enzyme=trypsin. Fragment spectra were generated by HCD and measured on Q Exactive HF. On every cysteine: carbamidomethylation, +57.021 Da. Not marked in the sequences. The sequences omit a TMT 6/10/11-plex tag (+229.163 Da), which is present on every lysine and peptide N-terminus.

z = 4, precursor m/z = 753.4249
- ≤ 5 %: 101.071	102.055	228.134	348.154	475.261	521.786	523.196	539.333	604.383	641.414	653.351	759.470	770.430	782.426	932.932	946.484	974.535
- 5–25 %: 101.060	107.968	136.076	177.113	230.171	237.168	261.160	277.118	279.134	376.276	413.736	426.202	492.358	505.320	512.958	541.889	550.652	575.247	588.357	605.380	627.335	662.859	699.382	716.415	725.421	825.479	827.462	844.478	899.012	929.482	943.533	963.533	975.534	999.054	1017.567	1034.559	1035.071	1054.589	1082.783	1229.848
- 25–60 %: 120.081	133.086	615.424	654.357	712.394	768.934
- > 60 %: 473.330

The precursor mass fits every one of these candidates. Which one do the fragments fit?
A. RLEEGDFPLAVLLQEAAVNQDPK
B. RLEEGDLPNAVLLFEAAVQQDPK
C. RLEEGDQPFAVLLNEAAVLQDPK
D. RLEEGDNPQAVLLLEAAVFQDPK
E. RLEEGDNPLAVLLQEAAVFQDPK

B, which is RLEEGDLPNAVLLFEAAVQQDPK.

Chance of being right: 99%
Fragment ions: 101.071 is immonium Q, 102.055 is immonium E, 120.081 is immonium F, 228.134 is internal VQ, 230.171 is whole tag, 237.168 is y2^2+, 261.160 is internal LF, 277.118 is internal FE, 348.154 is internal FEA, 376.276 is y1, 413.736 is y5-18^2+, 473.330 is y2, 521.786 is b7^2+, 588.357 is y3, 627.335 is b9^2+, 662.859 is b10^2+, 699.382 is y4-17, 712.394 is b11^2+, 716.415 is y4, 768.934 is b12^2+, 825.479 is b13^2+, 844.478 is y5, 899.012 is b14^2+, 929.482 is b6, 943.533 is y6, 963.533 is b15^2+, 999.054 is b16^2+, 1034.559 is b17^2+